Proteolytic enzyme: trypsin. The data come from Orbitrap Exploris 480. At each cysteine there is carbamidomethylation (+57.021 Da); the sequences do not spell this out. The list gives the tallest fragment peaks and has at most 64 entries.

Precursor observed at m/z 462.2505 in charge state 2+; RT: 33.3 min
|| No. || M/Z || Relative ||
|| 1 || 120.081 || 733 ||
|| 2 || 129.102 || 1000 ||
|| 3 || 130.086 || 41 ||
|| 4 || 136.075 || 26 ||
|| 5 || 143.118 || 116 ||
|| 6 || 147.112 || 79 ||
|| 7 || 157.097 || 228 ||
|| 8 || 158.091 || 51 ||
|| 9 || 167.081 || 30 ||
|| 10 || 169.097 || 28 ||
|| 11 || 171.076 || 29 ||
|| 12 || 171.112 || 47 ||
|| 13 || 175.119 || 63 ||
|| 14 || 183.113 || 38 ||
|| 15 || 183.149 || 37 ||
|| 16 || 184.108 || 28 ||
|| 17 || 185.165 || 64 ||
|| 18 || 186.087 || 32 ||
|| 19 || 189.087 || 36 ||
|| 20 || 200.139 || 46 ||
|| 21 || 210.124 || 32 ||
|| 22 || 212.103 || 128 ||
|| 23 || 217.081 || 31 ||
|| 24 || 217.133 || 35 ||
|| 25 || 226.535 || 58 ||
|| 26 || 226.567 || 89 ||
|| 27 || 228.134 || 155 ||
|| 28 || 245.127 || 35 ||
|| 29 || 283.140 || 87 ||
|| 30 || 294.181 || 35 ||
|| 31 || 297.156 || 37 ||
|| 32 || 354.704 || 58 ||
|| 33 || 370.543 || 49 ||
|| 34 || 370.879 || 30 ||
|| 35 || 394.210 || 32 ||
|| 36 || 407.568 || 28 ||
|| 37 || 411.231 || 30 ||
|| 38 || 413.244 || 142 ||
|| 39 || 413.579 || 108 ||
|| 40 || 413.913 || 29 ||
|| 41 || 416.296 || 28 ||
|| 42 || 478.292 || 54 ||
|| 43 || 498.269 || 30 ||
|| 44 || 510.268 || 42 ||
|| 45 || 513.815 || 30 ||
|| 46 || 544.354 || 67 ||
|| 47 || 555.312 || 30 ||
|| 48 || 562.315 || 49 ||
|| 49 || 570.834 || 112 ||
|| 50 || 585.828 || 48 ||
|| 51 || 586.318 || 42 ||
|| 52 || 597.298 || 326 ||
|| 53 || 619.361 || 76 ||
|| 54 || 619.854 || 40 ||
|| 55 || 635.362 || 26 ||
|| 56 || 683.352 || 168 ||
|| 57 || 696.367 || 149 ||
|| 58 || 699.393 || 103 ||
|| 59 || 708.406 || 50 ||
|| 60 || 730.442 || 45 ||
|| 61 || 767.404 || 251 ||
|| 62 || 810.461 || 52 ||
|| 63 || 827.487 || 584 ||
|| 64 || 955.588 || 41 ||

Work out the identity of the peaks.
175.12 is y1, 510.27 is y4, 597.30 is y5, 696.37 is y6, 767.40 is y7, 157.10 is b2, 228.13 is b3, 158.09 is y1-17, 245.13 is y2-17, 210.12 is b3-18, 129.10 is a2, 200.14 is a3, 143.12 is int. VA-28, 171.08 is int. ST-18, 171.11 is int. VA, 189.09 is int. ST, 120.08 is imm. F

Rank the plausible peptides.
  GVAVSTFSR, 99%
Probable co-eluting peptide: FPNAKPWQIRK/3 at m/z 462.27, with 147.11 is y1, 416.30 is y3, 544.35 is y4, 827.49 is y6, 955.59 is y7